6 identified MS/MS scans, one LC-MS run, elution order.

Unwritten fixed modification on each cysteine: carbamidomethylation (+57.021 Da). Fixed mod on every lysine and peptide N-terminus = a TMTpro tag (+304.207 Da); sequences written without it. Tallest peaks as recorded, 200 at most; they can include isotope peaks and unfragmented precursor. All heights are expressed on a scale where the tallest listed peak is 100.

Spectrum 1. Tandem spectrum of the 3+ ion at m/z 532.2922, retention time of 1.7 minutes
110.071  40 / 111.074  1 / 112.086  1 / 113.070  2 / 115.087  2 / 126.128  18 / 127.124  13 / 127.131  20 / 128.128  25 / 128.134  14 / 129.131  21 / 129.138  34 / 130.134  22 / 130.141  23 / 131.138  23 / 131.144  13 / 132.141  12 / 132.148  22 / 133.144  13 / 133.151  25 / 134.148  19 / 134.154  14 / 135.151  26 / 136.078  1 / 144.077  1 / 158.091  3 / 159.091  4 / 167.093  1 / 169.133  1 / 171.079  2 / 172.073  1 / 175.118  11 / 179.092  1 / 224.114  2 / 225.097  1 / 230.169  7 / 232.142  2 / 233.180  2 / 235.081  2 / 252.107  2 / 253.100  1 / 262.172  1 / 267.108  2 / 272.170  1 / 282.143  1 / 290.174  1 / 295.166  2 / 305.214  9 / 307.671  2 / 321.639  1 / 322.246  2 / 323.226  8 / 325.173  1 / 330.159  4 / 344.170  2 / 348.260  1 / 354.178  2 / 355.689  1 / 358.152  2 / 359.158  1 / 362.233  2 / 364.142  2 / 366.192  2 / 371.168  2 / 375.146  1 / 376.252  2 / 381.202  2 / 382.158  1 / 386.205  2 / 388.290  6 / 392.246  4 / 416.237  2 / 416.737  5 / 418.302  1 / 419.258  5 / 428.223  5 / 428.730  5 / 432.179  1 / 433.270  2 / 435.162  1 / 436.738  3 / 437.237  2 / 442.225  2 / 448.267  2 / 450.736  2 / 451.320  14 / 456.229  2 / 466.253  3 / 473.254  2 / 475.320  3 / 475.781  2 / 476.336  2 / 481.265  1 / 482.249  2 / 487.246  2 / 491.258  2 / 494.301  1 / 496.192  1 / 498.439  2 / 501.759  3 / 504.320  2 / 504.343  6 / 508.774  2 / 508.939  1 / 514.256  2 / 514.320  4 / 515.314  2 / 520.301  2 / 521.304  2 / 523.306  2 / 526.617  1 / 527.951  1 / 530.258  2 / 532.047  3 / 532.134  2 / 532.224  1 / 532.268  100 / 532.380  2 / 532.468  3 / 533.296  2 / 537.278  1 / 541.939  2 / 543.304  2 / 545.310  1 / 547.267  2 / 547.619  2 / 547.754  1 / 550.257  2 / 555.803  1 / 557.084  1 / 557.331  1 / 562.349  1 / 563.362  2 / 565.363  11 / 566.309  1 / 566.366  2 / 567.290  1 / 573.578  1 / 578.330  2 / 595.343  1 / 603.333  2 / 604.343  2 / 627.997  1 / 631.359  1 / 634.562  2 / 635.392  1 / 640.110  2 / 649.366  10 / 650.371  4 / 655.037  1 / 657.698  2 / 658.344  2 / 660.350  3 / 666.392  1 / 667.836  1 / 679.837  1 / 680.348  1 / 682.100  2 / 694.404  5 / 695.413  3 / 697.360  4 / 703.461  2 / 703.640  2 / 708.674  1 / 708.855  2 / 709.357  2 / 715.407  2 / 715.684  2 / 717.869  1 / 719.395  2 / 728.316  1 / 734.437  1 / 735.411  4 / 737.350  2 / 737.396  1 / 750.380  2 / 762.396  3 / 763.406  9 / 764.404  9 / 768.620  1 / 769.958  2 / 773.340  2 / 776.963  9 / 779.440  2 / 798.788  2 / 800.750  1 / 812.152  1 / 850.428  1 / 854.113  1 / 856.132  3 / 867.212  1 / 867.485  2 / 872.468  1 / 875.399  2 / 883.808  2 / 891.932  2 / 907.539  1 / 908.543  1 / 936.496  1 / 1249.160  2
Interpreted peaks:
- y(1)+, 451.320
- y(2)+, 565.363
- y(3)+, 694.404
- y(4)++, 416.237
- y(5)++, 473.254
- y(6)++, 508.774
- b(1)+, 392.246
- b(2)+, 578.330
- b(3)+, 649.366
- b(4)+, 763.406
- b(5)++, 450.736
- b(3)-H2O+, 631.359
- b(5)-NH3++, 442.225
- a(4)+, 735.411
- H immonium, 110.071
- W immonium, 159.091
- tag ion, 305.214
- tag reporter, 126.128
- tag reporter, 127.124
- tag reporter, 127.131
- tag reporter, 128.128
- tag reporter, 128.134
- tag reporter, 129.131
- tag reporter, 129.138
- tag reporter, 130.134
- tag reporter, 130.141
- tag reporter, 131.138
- tag reporter, 131.144
- tag reporter, 132.141
- tag reporter, 132.148
- tag reporter, 133.144
- tag reporter, 133.151
- tag reporter, 134.148
- tag reporter, 134.154
- tag reporter, 135.151
- H immonium isotope, 111.074
- y(4)++ isotope, 416.737
- y(2)+ isotope, 566.366
- b(3)+ isotope, 650.371
- y(3)+ isotope, 695.413
- b(4)+ isotope, 764.404
Interpretation: SWANHENK picked at isotope +1 (0.99)
Modifications: only the fixed ones | Matched intensity: 54% | Protein match: Ubiquitin-conjugating enzyme E2 variant 3 (UEVLD, Q8IX04) | Position in protein: 173-180

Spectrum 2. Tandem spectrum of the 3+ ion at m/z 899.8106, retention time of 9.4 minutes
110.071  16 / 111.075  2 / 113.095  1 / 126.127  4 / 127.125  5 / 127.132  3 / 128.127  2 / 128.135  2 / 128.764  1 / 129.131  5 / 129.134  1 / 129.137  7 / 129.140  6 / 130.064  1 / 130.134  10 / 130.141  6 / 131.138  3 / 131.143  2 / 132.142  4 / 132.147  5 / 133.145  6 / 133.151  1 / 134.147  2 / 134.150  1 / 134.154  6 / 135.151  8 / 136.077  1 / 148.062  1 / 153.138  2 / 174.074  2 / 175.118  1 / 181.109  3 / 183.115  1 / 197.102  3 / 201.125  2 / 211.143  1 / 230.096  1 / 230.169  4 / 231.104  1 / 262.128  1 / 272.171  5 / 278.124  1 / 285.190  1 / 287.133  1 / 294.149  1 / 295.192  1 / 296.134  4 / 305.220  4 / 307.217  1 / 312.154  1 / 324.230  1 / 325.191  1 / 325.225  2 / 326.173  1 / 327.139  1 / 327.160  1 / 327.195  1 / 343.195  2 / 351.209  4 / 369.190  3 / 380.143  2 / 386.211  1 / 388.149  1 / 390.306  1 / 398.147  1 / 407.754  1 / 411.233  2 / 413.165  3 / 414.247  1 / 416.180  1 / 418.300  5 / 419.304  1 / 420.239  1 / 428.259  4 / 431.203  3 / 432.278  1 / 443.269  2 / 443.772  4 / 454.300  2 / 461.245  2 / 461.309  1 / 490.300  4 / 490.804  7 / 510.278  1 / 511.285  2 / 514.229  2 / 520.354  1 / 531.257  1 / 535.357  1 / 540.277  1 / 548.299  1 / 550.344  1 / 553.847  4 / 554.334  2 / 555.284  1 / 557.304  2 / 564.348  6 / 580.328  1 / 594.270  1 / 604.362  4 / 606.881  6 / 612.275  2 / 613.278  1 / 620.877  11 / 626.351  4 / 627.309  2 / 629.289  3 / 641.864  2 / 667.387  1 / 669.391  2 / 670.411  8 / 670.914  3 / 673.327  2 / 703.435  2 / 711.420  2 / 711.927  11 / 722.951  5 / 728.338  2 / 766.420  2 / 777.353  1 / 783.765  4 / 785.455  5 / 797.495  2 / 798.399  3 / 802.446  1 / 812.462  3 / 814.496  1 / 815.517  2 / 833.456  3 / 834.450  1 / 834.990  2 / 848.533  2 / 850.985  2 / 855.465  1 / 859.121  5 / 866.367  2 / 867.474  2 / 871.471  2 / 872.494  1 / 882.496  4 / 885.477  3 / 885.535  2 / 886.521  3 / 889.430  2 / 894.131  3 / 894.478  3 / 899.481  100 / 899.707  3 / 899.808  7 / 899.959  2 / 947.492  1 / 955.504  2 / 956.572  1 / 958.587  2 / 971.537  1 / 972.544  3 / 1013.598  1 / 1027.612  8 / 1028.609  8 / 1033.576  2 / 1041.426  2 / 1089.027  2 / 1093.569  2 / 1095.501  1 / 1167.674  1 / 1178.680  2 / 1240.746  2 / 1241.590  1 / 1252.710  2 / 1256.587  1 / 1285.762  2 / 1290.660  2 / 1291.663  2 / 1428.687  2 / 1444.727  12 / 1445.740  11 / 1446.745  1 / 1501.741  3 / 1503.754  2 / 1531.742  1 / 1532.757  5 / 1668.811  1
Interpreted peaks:
- y(1)+, 175.118
- y(4)+, 428.259
- y(5)+, 557.304
- y(7)+, 833.456
- y(9)+, 1033.576
- y(11)+, 1290.660
- y(13)+, 1444.727
- y(14)+, 1531.742
- y(15)+, 1668.811
- b(1)+, 418.300
- b(3)+, 604.362
- b(5)+, 814.496
- b(6)+, 885.535
- b(7)+, 956.572
- b(8)+, 1027.612
- b(10)++, 626.351
- y(4)-NH3+, 411.233
- y(5)-NH3+, 540.277
- a(1)+, 390.306
- int AHS-H2O, 278.124
- int AHS, 296.134
- H immonium, 110.071
- Y immonium, 136.077
- tag reporter, 126.127
- tag reporter, 127.125
- tag reporter, 127.132
- tag reporter, 128.127
- tag reporter, 128.135
- tag reporter, 129.131
- tag reporter, 129.134
- tag reporter, 129.137
- tag reporter, 129.140
- tag reporter, 130.134
- tag reporter, 130.141
- tag reporter, 131.138
- tag reporter, 131.143
- tag reporter, 132.142
- tag reporter, 132.147
- tag reporter, 133.145
- tag reporter, 133.151
- tag reporter, 134.147
- tag reporter, 134.150
- tag reporter, 134.154
- tag reporter, 135.151
- H immonium isotope, 111.075
- b(1)+ isotope, 419.304
- b(8)+ isotope, 1028.609
- y(11)+ isotope, 1291.663
- y(13)+ isotope, 1445.740
- y(13)+ 2nd isotope, 1446.745
- y(14)+ isotope, 1532.757
Interpretation: LEGPLAAAHSPGPCTVLYEGPVR picked at isotope +2 (0.99)
Modifications: only the fixed ones | Matched intensity: 34% | Protein match: Aspartate dehydrogenase domain-containing protein (ASPDH, A6ND91) | Position in protein: 159-181

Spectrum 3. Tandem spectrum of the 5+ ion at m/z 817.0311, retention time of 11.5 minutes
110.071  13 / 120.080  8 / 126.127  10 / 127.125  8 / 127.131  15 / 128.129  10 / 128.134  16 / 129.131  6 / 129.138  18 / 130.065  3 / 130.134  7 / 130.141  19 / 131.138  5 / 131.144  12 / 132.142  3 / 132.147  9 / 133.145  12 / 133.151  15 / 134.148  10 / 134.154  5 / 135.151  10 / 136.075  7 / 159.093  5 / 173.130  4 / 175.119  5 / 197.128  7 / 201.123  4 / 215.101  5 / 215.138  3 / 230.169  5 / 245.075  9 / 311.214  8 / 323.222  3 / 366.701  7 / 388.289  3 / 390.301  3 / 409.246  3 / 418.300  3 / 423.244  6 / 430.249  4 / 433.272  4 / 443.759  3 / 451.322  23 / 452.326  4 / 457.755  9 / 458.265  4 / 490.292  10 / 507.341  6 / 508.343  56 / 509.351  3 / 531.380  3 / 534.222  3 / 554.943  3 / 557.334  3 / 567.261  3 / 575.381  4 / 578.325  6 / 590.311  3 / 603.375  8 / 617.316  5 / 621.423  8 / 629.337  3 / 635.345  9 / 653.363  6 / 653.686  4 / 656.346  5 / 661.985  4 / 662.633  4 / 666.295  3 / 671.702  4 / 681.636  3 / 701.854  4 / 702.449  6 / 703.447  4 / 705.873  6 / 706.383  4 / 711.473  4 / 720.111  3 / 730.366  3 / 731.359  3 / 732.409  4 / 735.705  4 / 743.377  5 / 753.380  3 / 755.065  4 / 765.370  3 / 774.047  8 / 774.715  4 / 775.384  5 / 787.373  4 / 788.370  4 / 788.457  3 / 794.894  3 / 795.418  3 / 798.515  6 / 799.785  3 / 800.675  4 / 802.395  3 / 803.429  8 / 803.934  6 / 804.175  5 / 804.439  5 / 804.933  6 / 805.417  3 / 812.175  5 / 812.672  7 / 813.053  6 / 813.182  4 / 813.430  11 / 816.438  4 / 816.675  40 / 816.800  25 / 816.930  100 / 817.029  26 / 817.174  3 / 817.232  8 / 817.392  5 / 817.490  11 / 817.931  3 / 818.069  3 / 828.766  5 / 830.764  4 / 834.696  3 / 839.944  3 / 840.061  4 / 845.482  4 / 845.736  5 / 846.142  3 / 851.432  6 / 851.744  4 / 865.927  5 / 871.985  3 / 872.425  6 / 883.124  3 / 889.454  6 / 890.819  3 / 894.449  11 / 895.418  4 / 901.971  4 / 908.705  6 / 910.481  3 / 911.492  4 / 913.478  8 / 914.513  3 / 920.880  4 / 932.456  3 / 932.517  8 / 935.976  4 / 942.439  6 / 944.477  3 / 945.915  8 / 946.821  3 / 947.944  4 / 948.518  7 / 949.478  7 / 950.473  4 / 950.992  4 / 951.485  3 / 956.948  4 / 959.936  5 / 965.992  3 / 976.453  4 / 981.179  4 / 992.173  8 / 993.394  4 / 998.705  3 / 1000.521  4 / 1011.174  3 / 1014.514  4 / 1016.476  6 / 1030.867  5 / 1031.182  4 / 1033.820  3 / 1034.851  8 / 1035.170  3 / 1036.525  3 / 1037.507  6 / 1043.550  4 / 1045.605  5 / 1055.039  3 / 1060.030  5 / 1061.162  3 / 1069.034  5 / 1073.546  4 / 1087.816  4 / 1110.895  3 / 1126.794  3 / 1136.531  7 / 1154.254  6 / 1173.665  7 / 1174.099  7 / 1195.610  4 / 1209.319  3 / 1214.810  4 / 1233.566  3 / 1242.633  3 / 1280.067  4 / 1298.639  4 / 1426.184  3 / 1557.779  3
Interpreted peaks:
- y(1)+, 451.322
- y(2)+, 508.343
- y(3)+, 621.423
- y(3)++, 311.214
- b(2)+, 578.325
- b(3)+, 635.345
- b(4)+, 732.409
- b(5)+, 845.482
- b(6)+, 932.517
- b(7)+, 1045.605
- b(8)+, 1173.665
- b(22)+++, 949.478
- b(24)+++, 992.173
- b(28)+++, 1110.895
- b(6)-H2O+, 914.513
- b(16)-NH3++, 1060.030
- a(5)+, 817.490
- precursor-NH3^5, 813.430
- H immonium, 110.071
- Y immonium, 136.075
- W immonium, 159.093
- tag reporter, 126.127
- tag reporter, 127.125
- tag reporter, 127.131
- tag reporter, 128.129
- tag reporter, 128.134
- tag reporter, 129.131
- tag reporter, 129.138
- tag reporter, 130.134
- tag reporter, 130.141
- tag reporter, 131.138
- tag reporter, 131.144
- tag reporter, 132.142
- tag reporter, 132.147
- tag reporter, 133.145
- tag reporter, 133.151
- tag reporter, 134.148
- tag reporter, 134.154
- tag reporter, 135.151
- y(1)+ isotope, 452.326
- y(2)+ isotope, 509.351
Interpretation: WSGPLSLQEVDEQPQHPLHVTYAGAAVDELGK picked at isotope +1 (0.85)
Modifications: only the fixed ones | Matched intensity: 32% | Protein match: Phosphatidylethanolamine-binding protein 1 (PEBP1, P30086) | Position in protein: 8-39

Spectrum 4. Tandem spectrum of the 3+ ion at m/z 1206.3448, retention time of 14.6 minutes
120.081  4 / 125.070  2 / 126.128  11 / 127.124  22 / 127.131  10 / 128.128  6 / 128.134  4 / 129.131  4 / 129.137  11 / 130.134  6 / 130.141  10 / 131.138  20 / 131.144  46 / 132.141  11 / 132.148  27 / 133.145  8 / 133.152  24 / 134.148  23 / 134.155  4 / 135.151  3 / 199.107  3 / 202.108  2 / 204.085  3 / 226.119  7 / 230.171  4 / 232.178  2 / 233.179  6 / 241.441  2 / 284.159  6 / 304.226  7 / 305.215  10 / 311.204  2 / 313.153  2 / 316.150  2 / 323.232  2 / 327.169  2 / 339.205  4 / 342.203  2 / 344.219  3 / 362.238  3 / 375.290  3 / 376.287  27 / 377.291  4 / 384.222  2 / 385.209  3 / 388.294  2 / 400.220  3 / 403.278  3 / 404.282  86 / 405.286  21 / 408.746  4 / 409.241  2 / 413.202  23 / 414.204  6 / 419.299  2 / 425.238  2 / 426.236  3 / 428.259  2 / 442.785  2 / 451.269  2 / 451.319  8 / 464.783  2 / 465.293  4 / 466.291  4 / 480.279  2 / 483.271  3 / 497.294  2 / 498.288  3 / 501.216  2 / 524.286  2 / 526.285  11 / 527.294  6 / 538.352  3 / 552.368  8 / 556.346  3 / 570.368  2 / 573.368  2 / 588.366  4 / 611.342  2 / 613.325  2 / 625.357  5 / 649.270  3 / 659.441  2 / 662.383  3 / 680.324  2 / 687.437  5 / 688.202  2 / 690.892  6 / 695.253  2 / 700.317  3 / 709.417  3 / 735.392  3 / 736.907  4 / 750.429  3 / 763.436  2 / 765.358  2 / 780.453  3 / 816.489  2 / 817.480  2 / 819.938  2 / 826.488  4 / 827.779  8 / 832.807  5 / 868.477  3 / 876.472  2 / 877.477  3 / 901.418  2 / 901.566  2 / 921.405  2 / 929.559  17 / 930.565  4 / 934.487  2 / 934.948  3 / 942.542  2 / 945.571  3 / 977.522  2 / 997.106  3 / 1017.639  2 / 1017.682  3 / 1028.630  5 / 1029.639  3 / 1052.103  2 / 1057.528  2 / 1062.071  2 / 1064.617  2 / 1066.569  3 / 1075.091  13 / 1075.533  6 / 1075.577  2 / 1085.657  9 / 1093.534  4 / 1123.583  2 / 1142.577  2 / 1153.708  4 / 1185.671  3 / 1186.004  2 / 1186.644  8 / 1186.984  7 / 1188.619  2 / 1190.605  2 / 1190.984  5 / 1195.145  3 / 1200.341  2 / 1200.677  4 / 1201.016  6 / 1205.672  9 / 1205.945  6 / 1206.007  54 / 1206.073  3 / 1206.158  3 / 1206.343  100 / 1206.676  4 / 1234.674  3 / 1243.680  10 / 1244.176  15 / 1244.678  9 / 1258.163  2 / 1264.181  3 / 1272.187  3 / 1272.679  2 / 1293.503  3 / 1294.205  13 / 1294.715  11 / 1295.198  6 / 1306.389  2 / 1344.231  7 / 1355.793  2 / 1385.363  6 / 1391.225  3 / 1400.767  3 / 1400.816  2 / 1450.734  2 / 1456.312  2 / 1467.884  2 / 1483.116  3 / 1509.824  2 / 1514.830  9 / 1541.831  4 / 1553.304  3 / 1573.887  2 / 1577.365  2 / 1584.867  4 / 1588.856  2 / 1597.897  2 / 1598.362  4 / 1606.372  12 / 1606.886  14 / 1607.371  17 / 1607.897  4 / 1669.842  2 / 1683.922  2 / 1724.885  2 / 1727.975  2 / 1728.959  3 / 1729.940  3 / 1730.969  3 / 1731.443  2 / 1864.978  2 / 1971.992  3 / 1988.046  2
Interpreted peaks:
- y(1)+, 451.319
- y(2)+, 552.368
- y(8)++, 662.383
- y(9)++, 690.892
- y(10)+, 1509.824
- y(11)++, 819.938
- y(12)++, 876.472
- y(18)++, 1195.145
- y(19)++, 1243.680
- y(20)++, 1294.205
- y(26)++, 1606.372
- b(1)+, 404.282
- b(3)+, 588.366
- b(4)+, 687.437
- b(6)+, 929.559
- b(7)+, 1028.630
- b(11)+, 1467.884
- y(18)-NH3++, 1186.644
- y(19)-H2O++, 1234.674
- a(1)+, 376.287
- a(4)+, 659.441
- a(6)+, 901.566
- precursor+++, 1205.672
- int PSV, 284.159
- int SVE, 316.150
- int VEI, 342.203
- int PSVE, 413.202
- int VTPQ, 426.236
- int EIEE, 501.216
- int PSVEI, 526.285
- int PSVEIV, 625.357
- tag ion, 305.215
- tag reporter, 126.128
- tag reporter, 127.124
- tag reporter, 127.131
- tag reporter, 128.128
- tag reporter, 128.134
- tag reporter, 129.131
- tag reporter, 129.137
- tag reporter, 130.134
- tag reporter, 130.141
- tag reporter, 131.138
- tag reporter, 131.144
- tag reporter, 132.141
- tag reporter, 132.148
- tag reporter, 133.145
- tag reporter, 133.152
- tag reporter, 134.148
- tag reporter, 134.155
- tag reporter, 135.151
- a(1)+ isotope, 377.291
- b(1)+ isotope, 405.286
- int PSVE isotope, 414.204
- b(6)+ isotope, 930.565
- b(7)+ isotope, 1029.639
- precursor+++ isotope, 1206.007
- precursor+++ 2nd isotope, 1206.343
- precursor+++ 3rd isotope, 1206.676
- y(19)++ isotope, 1244.176
- y(19)++ 2nd isotope, 1244.678
- y(20)++ isotope, 1294.715
- y(26)++ isotope, 1606.886
Interpretation: VPSVEIVTPQLPAVEIEEGRLEMIETK picked at isotope +2 (0.90)
Modifications: only the fixed ones | Matched intensity: 65% | Protein match: Periaxin (PRX, Q9BXM0) | Position in protein: 898-924

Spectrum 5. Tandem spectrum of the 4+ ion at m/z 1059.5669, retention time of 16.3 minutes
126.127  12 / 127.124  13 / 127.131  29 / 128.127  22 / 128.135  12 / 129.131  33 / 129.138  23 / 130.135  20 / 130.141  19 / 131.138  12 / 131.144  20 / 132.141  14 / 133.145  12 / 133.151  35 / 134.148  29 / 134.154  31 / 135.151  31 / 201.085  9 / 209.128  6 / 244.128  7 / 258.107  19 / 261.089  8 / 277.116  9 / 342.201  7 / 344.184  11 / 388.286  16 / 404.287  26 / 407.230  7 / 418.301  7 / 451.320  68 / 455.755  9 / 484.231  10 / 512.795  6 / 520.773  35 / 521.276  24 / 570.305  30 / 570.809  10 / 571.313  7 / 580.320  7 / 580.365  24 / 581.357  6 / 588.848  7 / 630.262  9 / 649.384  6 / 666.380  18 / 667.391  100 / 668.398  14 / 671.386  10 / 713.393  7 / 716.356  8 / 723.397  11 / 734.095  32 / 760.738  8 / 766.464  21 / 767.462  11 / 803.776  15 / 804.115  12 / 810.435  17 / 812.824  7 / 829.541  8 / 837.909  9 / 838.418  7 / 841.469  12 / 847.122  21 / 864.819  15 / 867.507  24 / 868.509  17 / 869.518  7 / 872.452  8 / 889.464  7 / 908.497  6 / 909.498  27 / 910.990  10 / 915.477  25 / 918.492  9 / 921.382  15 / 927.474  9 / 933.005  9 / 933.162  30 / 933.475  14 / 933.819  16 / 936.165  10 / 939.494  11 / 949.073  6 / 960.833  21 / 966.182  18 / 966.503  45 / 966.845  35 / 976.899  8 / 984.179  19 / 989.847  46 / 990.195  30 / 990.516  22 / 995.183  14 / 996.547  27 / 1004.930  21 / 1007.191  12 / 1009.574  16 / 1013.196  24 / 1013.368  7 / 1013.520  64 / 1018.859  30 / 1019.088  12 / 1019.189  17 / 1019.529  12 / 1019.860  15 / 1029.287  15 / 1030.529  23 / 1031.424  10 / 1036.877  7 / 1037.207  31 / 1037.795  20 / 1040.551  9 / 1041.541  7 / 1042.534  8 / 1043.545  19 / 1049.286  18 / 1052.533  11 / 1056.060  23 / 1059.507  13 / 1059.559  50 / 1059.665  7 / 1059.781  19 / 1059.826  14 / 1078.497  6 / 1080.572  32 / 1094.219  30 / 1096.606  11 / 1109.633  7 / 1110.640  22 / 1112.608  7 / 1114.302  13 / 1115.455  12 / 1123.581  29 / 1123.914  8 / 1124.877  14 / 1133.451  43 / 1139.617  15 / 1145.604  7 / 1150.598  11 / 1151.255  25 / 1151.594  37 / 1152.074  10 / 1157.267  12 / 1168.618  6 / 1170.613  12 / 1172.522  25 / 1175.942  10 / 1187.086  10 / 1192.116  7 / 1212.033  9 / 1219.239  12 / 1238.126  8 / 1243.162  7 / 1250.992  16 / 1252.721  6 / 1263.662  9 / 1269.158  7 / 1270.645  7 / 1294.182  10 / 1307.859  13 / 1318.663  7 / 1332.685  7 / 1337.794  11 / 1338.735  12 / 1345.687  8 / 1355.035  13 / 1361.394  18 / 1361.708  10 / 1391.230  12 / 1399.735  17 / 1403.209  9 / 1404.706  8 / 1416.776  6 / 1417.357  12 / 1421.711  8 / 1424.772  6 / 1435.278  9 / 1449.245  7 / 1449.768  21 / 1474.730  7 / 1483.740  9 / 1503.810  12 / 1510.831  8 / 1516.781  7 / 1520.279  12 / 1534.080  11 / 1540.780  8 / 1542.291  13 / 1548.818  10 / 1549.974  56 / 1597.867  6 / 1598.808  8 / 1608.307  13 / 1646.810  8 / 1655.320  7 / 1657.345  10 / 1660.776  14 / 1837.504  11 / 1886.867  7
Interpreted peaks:
- y(1)+, 451.320
- y(2)+, 580.365
- y(3)+, 667.391
- y(4)+, 766.464
- y(5)+, 867.507
- y(6)+, 996.547
- y(7)+, 1109.633
- y(10)+, 1338.735
- y(23)++, 1597.867
- b(1)+, 404.287
- b(3)+, 666.380
- b(5)+, 810.435
- b(6)+, 909.498
- b(7)+, 1040.551
- b(8)+, 1139.617
- b(18)+++, 889.464
- b(19)+++, 933.162
- b(20)+++, 966.182
- b(21)+++, 989.847
- b(22)+++, 1018.859
- b(23)+++, 1042.534
- y(3)-H2O+, 649.384
- y(19)-H2O++, 1361.708
- b(14)-NH3++, 915.477
- int SGV, 244.128
- int VIE, 342.201
- int LET, 344.184
- tag reporter, 126.127
- tag reporter, 127.124
- tag reporter, 127.131
- tag reporter, 128.127
- tag reporter, 128.135
- tag reporter, 129.131
- tag reporter, 129.138
- tag reporter, 130.135
- tag reporter, 130.141
- tag reporter, 131.138
- tag reporter, 131.144
- tag reporter, 132.141
- tag reporter, 133.145
- tag reporter, 133.151
- tag reporter, 134.148
- tag reporter, 134.154
- tag reporter, 135.151
- y(3)+ isotope, 668.398
- y(4)+ isotope, 767.462
- y(5)+ isotope, 868.509
- y(5)+ 2nd isotope, 869.518
- b(22)+++ isotope, 1019.189
- b(22)+++ 2nd isotope, 1019.529
- b(22)+++ 3rd isotope, 1019.860
- y(7)+ isotope, 1110.640
Interpretation: VFDSGVMVIELQSHKEEEMVASALETVSEK picked at isotope +1 (0.95)
Modifications: only the fixed ones | Matched intensity: 34% | Protein match: Vacuolar protein-sorting-associated protein 36 (VPS36, Q86VN1) | Position in protein: 305-334

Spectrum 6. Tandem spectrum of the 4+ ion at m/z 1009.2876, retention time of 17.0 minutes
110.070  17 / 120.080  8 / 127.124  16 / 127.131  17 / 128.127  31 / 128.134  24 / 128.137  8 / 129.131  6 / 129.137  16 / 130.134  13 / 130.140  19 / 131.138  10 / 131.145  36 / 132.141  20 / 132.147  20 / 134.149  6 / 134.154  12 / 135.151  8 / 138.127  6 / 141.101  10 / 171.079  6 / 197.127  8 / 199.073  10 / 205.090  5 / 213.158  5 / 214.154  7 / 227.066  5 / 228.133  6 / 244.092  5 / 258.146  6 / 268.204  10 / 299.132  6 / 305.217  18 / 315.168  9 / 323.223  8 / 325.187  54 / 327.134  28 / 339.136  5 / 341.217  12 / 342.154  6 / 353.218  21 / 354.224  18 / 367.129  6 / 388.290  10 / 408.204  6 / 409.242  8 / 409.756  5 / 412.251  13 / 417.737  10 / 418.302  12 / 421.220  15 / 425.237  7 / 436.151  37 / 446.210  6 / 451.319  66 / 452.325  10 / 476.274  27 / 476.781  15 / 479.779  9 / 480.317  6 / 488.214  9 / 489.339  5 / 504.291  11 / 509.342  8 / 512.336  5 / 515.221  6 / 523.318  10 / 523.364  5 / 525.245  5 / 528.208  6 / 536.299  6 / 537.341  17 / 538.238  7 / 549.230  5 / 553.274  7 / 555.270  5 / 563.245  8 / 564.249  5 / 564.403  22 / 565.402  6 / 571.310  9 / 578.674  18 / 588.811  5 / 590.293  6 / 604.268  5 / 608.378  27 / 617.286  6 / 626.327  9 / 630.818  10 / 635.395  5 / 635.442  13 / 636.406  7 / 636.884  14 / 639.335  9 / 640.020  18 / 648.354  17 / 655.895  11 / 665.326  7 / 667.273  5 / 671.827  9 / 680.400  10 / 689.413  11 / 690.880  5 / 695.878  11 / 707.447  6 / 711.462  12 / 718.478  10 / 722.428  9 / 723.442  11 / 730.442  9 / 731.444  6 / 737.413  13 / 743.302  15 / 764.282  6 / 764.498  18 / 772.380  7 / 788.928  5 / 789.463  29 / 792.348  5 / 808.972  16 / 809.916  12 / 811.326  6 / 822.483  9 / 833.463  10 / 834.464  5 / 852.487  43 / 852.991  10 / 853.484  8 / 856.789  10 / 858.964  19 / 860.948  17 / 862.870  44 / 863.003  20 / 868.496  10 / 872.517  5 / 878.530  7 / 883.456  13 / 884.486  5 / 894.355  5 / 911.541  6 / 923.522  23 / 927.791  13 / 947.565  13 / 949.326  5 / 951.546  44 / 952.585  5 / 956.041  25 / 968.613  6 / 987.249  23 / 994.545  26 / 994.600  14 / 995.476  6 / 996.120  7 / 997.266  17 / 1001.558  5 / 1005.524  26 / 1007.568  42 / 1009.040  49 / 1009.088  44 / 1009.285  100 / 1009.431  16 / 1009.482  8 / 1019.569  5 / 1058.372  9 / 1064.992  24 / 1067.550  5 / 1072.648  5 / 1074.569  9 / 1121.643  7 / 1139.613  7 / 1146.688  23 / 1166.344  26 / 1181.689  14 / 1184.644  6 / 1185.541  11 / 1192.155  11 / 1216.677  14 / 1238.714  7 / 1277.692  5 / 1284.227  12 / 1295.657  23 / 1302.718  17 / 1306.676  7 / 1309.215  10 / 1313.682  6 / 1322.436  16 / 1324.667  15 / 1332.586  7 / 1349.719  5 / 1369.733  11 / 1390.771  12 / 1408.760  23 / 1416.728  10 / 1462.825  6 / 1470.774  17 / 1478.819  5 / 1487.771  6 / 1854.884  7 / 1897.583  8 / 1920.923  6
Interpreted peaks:
- y(1)+, 451.319
- y(2)+, 564.403
- y(3)+, 635.442
- y(5)+, 878.530
- y(6)+, 1007.568
- y(6)++, 504.291
- y(9)+, 1416.728
- y(10)+, 1487.771
- y(22)++, 1369.733
- b(2)+, 523.318
- b(3)+, 636.406
- b(4)+, 723.442
- b(5)+, 852.487
- b(6)+, 951.546
- b(10)+, 1408.760
- b(10)-H2O+, 1390.771
- precursor++++, 1009.040
- int PVQ, 325.187
- int VQL, 341.217
- int PVQLV, 537.341
- int PVQLVA, 608.378
- F immonium, 120.080
- tag reporter, 127.124
- tag reporter, 127.131
- tag reporter, 128.127
- tag reporter, 128.134
- tag reporter, 128.137
- tag reporter, 129.131
- tag reporter, 129.137
- tag reporter, 130.134
- tag reporter, 130.140
- tag reporter, 131.138
- tag reporter, 131.145
- tag reporter, 132.141
- tag reporter, 132.147
- tag reporter, 134.149
- tag reporter, 134.154
- tag reporter, 135.151
- y(1)+ isotope, 452.325
- y(2)+ isotope, 565.402
- b(5)+ isotope, 853.484
- precursor++++ isotope, 1009.285
Interpretation: AFLSEVQDTIPVQLVAVTDSQADFFENEAIK picked at isotope +1 (0.90)
Modifications: only the fixed ones | Matched intensity: 34% | Protein match: Rho GTPase-activating protein 5 (ARHGAP5, Q13017) | Position in protein: 868-898

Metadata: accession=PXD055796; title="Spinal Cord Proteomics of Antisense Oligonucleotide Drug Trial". The origin of the sample is Homo sapiens. Experimental condition: run type: fraction series; material: spinal cord tissue; extract: high-pH reversed-phase peptide fraction; fraction: 87. Peptides were produced with trypsin as the protease. The instrument was Orbitrap Astral, and the fragmentation method was HCD.